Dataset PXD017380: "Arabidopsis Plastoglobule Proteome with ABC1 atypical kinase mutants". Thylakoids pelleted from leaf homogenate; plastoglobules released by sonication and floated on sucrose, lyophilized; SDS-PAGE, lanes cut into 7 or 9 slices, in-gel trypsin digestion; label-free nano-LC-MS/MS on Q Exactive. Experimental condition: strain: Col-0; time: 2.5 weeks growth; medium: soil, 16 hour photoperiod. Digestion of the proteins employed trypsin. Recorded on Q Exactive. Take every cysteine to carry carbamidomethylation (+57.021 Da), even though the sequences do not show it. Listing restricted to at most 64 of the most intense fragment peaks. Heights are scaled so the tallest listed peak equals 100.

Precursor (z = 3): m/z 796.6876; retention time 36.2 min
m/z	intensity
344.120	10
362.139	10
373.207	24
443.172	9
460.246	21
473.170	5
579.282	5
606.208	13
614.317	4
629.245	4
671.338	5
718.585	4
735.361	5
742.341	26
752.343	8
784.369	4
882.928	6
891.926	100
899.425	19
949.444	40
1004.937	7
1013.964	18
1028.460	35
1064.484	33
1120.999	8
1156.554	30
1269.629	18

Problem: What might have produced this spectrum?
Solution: M(ox)P(ox)TEDPTDEALKEFYESPEK
Confidence: very likely

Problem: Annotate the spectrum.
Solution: {"373.207": "y3", "460.246": "y4", "752.343": "y6", "899.425": "y7", "1028.460": "y8", "1156.554": "y9", "1269.629": "y10", "735.361": "y12++", "891.926": "y15++", "949.444": "y16++", "1013.964": "y17++", "1064.484": "y18++", "1120.999": "y19++", "362.139": "b3", "606.208": "b5", "784.369": "y13-NH3++", "882.928": "y15-H2O++", "473.170": "b4-H2O"}

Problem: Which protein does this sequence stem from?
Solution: Lipoxygenase 2, chloroplastic (LOX2, P38418), residues 771 to 790 (other genes whose proteins hold it: 4).

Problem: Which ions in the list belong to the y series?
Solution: y3, y4, y6, y7, y8, y9, y10, y12, y15, y16, y17, y18 and y19.